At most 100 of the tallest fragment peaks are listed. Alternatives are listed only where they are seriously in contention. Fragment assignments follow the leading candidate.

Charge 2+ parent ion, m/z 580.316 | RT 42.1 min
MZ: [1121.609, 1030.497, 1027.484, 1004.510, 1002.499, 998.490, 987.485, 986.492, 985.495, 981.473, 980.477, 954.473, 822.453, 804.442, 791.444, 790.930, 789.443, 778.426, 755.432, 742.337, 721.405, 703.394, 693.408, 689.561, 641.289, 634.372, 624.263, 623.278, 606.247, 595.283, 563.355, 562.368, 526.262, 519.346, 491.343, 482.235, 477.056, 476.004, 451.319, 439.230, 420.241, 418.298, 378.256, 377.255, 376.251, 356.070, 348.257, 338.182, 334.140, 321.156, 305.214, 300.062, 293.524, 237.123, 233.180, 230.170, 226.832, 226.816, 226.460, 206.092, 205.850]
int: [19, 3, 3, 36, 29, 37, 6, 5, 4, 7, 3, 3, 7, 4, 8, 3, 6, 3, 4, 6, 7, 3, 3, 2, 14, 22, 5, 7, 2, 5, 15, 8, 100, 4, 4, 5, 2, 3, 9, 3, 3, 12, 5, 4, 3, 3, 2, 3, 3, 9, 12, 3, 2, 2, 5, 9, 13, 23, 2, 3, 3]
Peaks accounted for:
y2: 338.18
y3: 439.23
y4: 526.26
b3: 634.37
b4: 721.41
b5: 822.45
y2-NH3: 321.16
b4-H2O: 703.39
b5-H2O: 804.44
a4: 693.41
whole tag: 305.21
Candidate sequences:
1. [TMTpro]-ESLSTYR: medium
Neutral mass: 1158.617 Da

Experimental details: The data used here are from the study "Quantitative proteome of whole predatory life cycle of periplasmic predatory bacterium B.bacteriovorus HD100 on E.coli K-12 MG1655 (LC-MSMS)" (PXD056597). Organism of origin: Bdellovibrio bacteriovorus HD100. Sample details: strain: HD100 and K-12 MG1655; material: cell pellet; genotype: wild type; medium: Ca/HEPES buffer. Digestion enzyme: trypsin. Acquisition was done on Orbitrap Fusion Lumos.